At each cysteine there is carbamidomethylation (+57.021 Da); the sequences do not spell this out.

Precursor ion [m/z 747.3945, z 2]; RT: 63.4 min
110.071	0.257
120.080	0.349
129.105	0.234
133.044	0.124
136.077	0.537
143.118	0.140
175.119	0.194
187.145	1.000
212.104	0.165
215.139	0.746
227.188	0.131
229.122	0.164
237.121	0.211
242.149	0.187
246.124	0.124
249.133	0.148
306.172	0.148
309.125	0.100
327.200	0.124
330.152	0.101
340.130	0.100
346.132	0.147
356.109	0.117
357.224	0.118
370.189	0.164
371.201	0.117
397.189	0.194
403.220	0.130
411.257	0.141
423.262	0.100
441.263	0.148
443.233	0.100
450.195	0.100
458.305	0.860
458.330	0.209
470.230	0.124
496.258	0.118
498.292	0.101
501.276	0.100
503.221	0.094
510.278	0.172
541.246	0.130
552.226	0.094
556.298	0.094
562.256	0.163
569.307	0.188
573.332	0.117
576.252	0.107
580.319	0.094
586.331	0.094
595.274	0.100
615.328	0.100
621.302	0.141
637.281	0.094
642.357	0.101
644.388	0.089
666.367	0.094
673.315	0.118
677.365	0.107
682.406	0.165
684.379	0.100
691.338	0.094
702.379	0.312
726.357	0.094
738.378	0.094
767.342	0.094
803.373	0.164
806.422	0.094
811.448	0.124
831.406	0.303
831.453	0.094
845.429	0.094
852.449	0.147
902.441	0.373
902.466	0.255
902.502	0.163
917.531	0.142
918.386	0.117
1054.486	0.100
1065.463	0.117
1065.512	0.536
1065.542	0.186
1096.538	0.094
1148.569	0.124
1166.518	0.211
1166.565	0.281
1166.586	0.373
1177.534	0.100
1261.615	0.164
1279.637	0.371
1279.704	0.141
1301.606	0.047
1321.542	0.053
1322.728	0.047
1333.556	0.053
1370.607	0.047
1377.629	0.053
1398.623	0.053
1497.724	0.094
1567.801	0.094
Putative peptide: TILTYAEEDIGLR [99%]
Mods: none
Chemical formula: C66H108N16O23
Calculated monoisotopic mass: 1492.7773 Da
Explained intensity: 36%
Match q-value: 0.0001
Residues whose order the peaks leave open: T1-I2, I10-L12
Peak annotations: 187.145 is a2+, 458.305 is y4+, 215.139 is b2+, 136.077 is imm. Y, 1065.512 is y9+, 1279.637 is y11+, 702.379 is y6+, 831.406 is y7+, 1166.565 is y10+, 902.466 is y8+, 175.119 is y1+, 411.257 is b4-H2O+, 1148.569 is y10-H2O+, 573.332 is y5+, 684.379 is y6-H2O+, 556.298 is y5-NH3+, 738.378 is p-H2O++

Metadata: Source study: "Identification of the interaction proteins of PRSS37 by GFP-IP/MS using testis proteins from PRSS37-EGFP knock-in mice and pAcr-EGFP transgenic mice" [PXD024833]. Sample: Mus musculus. Sample conditions: material: testis; genotype: PRSS37-EGFP knock-in heterozygous; extract: anti-GFP immunoprecipitation. The digest was prepared with trypsin. MS instrument: TripleTOF 5600.